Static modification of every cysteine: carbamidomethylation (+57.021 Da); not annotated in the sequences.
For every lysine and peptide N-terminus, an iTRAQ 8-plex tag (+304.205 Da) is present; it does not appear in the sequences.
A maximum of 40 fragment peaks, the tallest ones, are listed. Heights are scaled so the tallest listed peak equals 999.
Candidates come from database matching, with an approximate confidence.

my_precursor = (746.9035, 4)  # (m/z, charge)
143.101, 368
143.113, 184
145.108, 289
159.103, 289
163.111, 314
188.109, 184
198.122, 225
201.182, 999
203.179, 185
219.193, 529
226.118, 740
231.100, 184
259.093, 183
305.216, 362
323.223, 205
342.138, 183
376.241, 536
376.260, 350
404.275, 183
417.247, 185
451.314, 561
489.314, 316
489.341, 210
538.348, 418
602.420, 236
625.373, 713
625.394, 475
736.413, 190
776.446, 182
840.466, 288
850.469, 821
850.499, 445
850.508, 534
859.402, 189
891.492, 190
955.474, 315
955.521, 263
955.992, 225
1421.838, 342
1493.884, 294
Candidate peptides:
#1 AIIKEEEEETEPQPQSSK (prob. 99%)
Formula: C108[13C]21H214N31[15N]3O45 | Calculated monoisotopic mass: 2983.6118 Da | Share of listed intensity explained: 26% | Cleavages seen: 9 of 17 | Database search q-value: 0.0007 | Taxon: Arachis hypogaea | Observed mass: 2983.585 Da
Annotated peaks: y1+ 451.314 | b2+ 489.341 | y2+ 538.348 | b3+ 602.420 | y3+ 625.373 | y4-NH3+ 736.413 | b9++ 840.466 | y5+ 850.499 | b11++ 955.521 | b7+ 1421.838

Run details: organism=Arachis hypogaea. Sample details: run type: fraction series; material: shell; extract: high-pH reversed-phase peptide fraction; itraq channels: mixed treatment conditions. Cleaved with trypsin. Instrument of acquisition: TripleTOF 5600.